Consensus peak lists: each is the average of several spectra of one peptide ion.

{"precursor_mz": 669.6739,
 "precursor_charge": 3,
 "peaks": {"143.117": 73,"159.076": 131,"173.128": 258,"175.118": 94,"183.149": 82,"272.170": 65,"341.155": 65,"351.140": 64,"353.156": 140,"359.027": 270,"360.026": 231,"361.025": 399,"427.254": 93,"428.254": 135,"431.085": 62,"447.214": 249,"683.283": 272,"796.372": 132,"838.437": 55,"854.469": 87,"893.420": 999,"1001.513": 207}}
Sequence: KDLALNQAM(+15.99)IPLGSC(+57.02)TMK
Match probability: 90%
Chemical formula: C84H147N23O27S3; Cleavages seen: 6 of 17; Organism: Escherichia coli; Stretches of unproven order: K1-A4, L5-A8, G13-K18
Fragment matches: y8 = 893.420, y6 = 683.283, y8++ = 447.214, b9 = 1001.513, b4 = 428.254, y7 = 796.372, b8 = 854.469

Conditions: Sample source (organism): Escherichia coli. The data were collected using HCD fragmentation.